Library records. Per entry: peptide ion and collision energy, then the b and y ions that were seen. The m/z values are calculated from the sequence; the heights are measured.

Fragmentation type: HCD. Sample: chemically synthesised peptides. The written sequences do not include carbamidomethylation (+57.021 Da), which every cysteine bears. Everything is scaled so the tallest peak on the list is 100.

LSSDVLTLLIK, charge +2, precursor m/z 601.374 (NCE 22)
mass: 1001.624 int: 100.00 assignment: y9
mass: 201.123 int: 77.00 assignment: b2
mass: 700.497 int: 64.99 assignment: y6
mass: 1088.656 int: 41.99 assignment: y10
mass: 587.413 int: 32.01 assignment: y5
mass: 502.251 int: 28.00 assignment: b5
mass: 799.565 int: 20.00 assignment: y7
mass: 914.592 int: 18.99 assignment: y8
mass: 147.113 int: 15.00 assignment: y1
mass: 403.182 int: 15.00 assignment: b4
mass: 260.197 int: 11.00 assignment: y2
mass: 501.316 int: 11.00 assignment: y9(2+)
mass: 615.335 int: 10.00 assignment: b6
mass: 373.281 int: 9.00 assignment: y3
mass: 486.365 int: 9.00 assignment: y4
mass: 942.551 int: 7.00 assignment: b9
mass: 544.832 int: 6.00 assignment: y10(2+)
mass: 829.467 int: 5.00 assignment: b8
mass: 1055.635 int: 4.00 assignment: b10
mass: 288.155 int: 3.00 assignment: b3
mass: 716.383 int: 3.00 assignment: b7
mass: 400.286 int: 1.00 assignment: y7(2+)

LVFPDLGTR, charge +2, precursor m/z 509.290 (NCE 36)
mass: 446.272 int: 100.00 assignment: y4
mass: 658.352 int: 99.02 assignment: y6
mass: 329.680 int: 66.02 assignment: y6(2+)
mass: 213.160 int: 56.98 assignment: b2
mass: 805.420 int: 56.98 assignment: y7
mass: 561.299 int: 40.99 assignment: y5
mass: 333.188 int: 13.00 assignment: y3
mass: 175.119 int: 10.00 assignment: y1
mass: 403.214 int: 7.00 assignment: y7(2+)
mass: 904.489 int: 5.00 assignment: y8
mass: 276.167 int: 2.00 assignment: y2

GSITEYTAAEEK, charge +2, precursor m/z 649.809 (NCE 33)
mass: 811.383 int: 100.00 assignment: y7
mass: 1041.474 int: 93.99 assignment: y9
mass: 648.320 int: 60.01 assignment: y6
mass: 940.426 int: 58.01 assignment: y8
mass: 476.235 int: 39.99 assignment: y4
mass: 547.272 int: 39.99 assignment: y5
mass: 276.155 int: 29.00 assignment: y2
mass: 359.193 int: 29.00 assignment: b4
mass: 258.145 int: 28.00 assignment: b3
mass: 405.198 int: 22.00 assignment: y3
mass: 147.113 int: 12.00 assignment: y1
mass: 145.061 int: 8.00 assignment: b2
mass: 1023.463 int: 8.00 assignment: b10
mass: 406.195 int: 4.00 assignment: y7(2+)
mass: 488.235 int: 4.00 assignment: b5
mass: 1154.558 int: 4.00 assignment: y10
mass: 521.240 int: 3.00 assignment: y9(2+)

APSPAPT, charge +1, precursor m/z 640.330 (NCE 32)
mass: 217.118 int: 100.00 assignment: y2
mass: 472.240 int: 100.00 assignment: y5
mass: 256.129 int: 68.02 assignment: b3
mass: 424.219 int: 68.02 assignment: b5
mass: 288.155 int: 31.01 assignment: y3
mass: 353.182 int: 30.00 assignment: b4
mass: 169.097 int: 27.00 assignment: b2

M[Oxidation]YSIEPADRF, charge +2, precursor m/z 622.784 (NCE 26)
mass: 605.304 int: 100.00 assignment: y5
mass: 934.463 int: 93.99 assignment: y8
mass: 311.106 int: 64.01 assignment: b2
mass: 734.347 int: 60.01 assignment: y6
mass: 847.431 int: 42.99 assignment: y7
mass: 398.138 int: 23.00 assignment: b3
mass: 640.265 int: 15.00 assignment: b5
mass: 1097.526 int: 10.00 assignment: y9
mass: 166.086 int: 8.00 assignment: y1
mass: 322.187 int: 6.00 assignment: y2
mass: 511.222 int: 5.00 assignment: b4
mass: 303.156 int: 4.00 assignment: y5(2+)
mass: 437.214 int: 4.00 assignment: y3
mass: 508.251 int: 4.00 assignment: y4
mass: 540.245 int: 4.00 assignment: b9(2+)
mass: 549.267 int: 1.00 assignment: y9(2+)

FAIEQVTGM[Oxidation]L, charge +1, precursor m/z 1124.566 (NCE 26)
mass: 688.366 int: 100.00 assignment: b6
mass: 536.275 int: 48.00 assignment: y5
mass: 589.298 int: 45.00 assignment: b5
mass: 664.333 int: 38.99 assignment: y6
mass: 846.436 int: 37.99 assignment: b8
mass: 789.414 int: 33.01 assignment: b7
mass: 993.471 int: 33.01 assignment: b9
mass: 437.206 int: 32.01 assignment: y4
mass: 461.239 int: 30.00 assignment: b4

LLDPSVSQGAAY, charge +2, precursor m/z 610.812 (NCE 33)
mass: 182.081 int: 100.00 assignment: y1
mass: 253.118 int: 43.99 assignment: y2
mass: 342.202 int: 21.00 assignment: b3
mass: 625.356 int: 18.99 assignment: b6
mass: 897.468 int: 18.99 assignment: b9
mass: 227.175 int: 16.00 assignment: b2
mass: 968.505 int: 15.00 assignment: b10
mass: 381.177 int: 12.00 assignment: y4
mass: 596.267 int: 9.00 assignment: y6
mass: 879.421 int: 7.00 assignment: y9
mass: 712.388 int: 6.00 assignment: b7
mass: 526.287 int: 4.00 assignment: b5
mass: 840.446 int: 4.00 assignment: b8
mass: 1039.542 int: 4.00 assignment: b11
mass: 439.255 int: 2.00 assignment: b4
mass: 509.235 int: 2.00 assignment: y5

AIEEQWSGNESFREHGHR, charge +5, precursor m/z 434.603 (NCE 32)
mass: 513.255 int: 100.00 assignment: y8(2+)
mass: 577.776 int: 68.02 assignment: y9(2+)
mass: 663.308 int: 66.99 assignment: y11(2+)
mass: 175.119 int: 62.01 assignment: y1
mass: 634.798 int: 50.98 assignment: y10(2+)
mass: 706.824 int: 47.00 assignment: y12(2+)
mass: 185.128 int: 43.99 assignment: b2
mass: 635.301 int: 38.99 assignment: y5
mass: 469.739 int: 36.01 assignment: y7(2+)
mass: 369.199 int: 30.00 assignment: y3
mass: 471.552 int: 25.00 assignment: y12(3+)
mass: 442.541 int: 20.00 assignment: y11(3+)
mass: 506.258 int: 18.01 assignment: y4
mass: 443.214 int: 17.00 assignment: b4
mass: 314.171 int: 15.00 assignment: b3
mass: 423.534 int: 10.00 assignment: y10(3+)
mass: 396.205 int: 9.00 assignment: y6(2+)
mass: 312.178 int: 8.00 assignment: y2
mass: 253.633 int: 6.00 assignment: y4(2+)
mass: 342.506 int: 4.00 assignment: y8(3+)
mass: 385.520 int: 4.00 assignment: y9(3+)
mass: 571.272 int: 4.00 assignment: b5
mass: 156.593 int: 3.00 assignment: y2(2+)
mass: 185.103 int: 2.00 assignment: y3(2+)
mass: 799.864 int: 2.00 assignment: y13(2+)

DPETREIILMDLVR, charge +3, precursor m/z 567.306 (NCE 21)
mass: 633.339 int: 100.00 assignment: y5
mass: 746.423 int: 77.00 assignment: y6
mass: 477.748 int: 72.02 assignment: b8(2+)
mass: 502.298 int: 60.99 assignment: y4
mass: 534.290 int: 56.98 assignment: b9(2+)
mass: 954.489 int: 52.98 assignment: b8
mass: 841.405 int: 45.00 assignment: b7
mass: 421.206 int: 43.99 assignment: b7(2+)
mass: 373.715 int: 29.00 assignment: y6(2+)
mass: 859.507 int: 28.00 assignment: y7
mass: 744.416 int: 22.00 assignment: y12(2+)
mass: 1067.573 int: 15.00 assignment: b9
mass: 728.321 int: 14.00 assignment: b6
mass: 317.173 int: 13.00 assignment: y5(2+)
mass: 599.810 int: 13.00 assignment: b10(2+)
mass: 679.895 int: 13.00 assignment: y11(2+)
mass: 430.257 int: 10.00 assignment: y7(2+)
mass: 387.271 int: 9.00 assignment: y3
mass: 657.324 int: 8.00 assignment: b11(2+)
mass: 274.187 int: 6.00 assignment: y2
mass: 364.664 int: 6.00 assignment: b6(2+)
mass: 175.119 int: 5.00 assignment: y1
mass: 342.130 int: 5.00 assignment: b3
mass: 213.087 int: 4.00 assignment: b2
mass: 629.371 int: 4.00 assignment: y10(2+)
mass: 713.866 int: 2.00 assignment: b12(2+)

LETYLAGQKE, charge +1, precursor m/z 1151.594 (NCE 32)
mass: 461.235 int: 100.00 assignment: y4
mass: 532.273 int: 81.98 assignment: y5
mass: 645.357 int: 72.02 assignment: y6
mass: 276.155 int: 68.99 assignment: y2
mass: 344.182 int: 66.99 assignment: b3
mass: 507.245 int: 60.99 assignment: b4
mass: 909.468 int: 38.99 assignment: y8
mass: 243.134 int: 30.00 assignment: b2
mass: 808.420 int: 28.00 assignment: y7
mass: 620.329 int: 25.00 assignment: b5
mass: 404.214 int: 17.00 assignment: y3

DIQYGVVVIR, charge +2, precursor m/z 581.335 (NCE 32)
mass: 805.493 int: 100.00 assignment: y7
mass: 642.430 int: 85.01 assignment: y6
mass: 933.552 int: 42.99 assignment: y8
mass: 486.340 int: 35.01 assignment: y4
mass: 229.118 int: 22.00 assignment: b2
mass: 357.177 int: 21.00 assignment: b3
mass: 387.271 int: 16.00 assignment: y3
mass: 585.408 int: 11.00 assignment: y5
mass: 175.119 int: 10.00 assignment: y1
mass: 288.203 int: 7.00 assignment: y2
mass: 520.240 int: 2.00 assignment: b4
mass: 577.262 int: 2.00 assignment: b5
mass: 775.398 int: 1.00 assignment: b7

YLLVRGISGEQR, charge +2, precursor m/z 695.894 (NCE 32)
mass: 303.178 int: 100.00 assignment: y2
mass: 1088.610 int: 73.00 assignment: b10
mass: 277.155 int: 46.00 assignment: b2
mass: 746.379 int: 43.99 assignment: y7
mass: 175.119 int: 31.01 assignment: y1
mass: 390.239 int: 18.99 assignment: b3
mass: 645.408 int: 14.00 assignment: b5
mass: 1216.668 int: 13.00 assignment: b11
mass: 576.274 int: 12.00 assignment: y5
mass: 815.514 int: 8.00 assignment: b7
mass: 959.567 int: 7.00 assignment: b9
mass: 489.242 int: 5.00 assignment: y4
mass: 689.358 int: 5.00 assignment: y6
mass: 501.278 int: 4.00 assignment: y9(2+)
mass: 557.820 int: 4.00 assignment: y10(2+)
mass: 902.546 int: 4.00 assignment: b8
mass: 451.744 int: 3.00 assignment: y8(2+)
mass: 614.362 int: 3.00 assignment: y11(2+)
mass: 489.307 int: 2.00 assignment: b4
mass: 702.430 int: 2.00 assignment: b6

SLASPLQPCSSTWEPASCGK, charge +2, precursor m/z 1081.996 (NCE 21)
mass: 1466.604 int: 100.00 assignment: y13
mass: 902.903 int: 75.98 assignment: y16(2+)
mass: 697.388 int: 68.02 assignment: b7
mass: 619.287 int: 56.98 assignment: y6
mass: 946.419 int: 35.01 assignment: y17(2+)
mass: 1544.705 int: 18.99 assignment: b14
mass: 748.329 int: 13.00 assignment: y7
mass: 569.329 int: 12.00 assignment: b6
mass: 359.193 int: 11.00 assignment: b4
mass: 1594.662 int: 9.00 assignment: y14
mass: 364.165 int: 6.00 assignment: y3
mass: 451.197 int: 6.00 assignment: y4
mass: 981.938 int: 6.00 assignment: y18(2+)
mass: 1122.488 int: 6.00 assignment: y10
mass: 1415.662 int: 6.00 assignment: b13
mass: 1804.799 int: 6.00 assignment: y16
mass: 797.835 int: 5.00 assignment: y14(2+)
mass: 934.409 int: 5.00 assignment: y8
mass: 1035.456 int: 5.00 assignment: y9
mass: 204.134 int: 4.00 assignment: y2
mass: 272.160 int: 4.00 assignment: b3
mass: 1128.535 int: 4.00 assignment: b11
mass: 1229.583 int: 4.00 assignment: b12
mass: 201.123 int: 3.00 assignment: b2
mass: 456.245 int: 3.00 assignment: b5
mass: 1038.480 int: 3.00 assignment: y19(2+)
mass: 1041.503 int: 3.00 assignment: b10
mass: 1369.551 int: 3.00 assignment: y12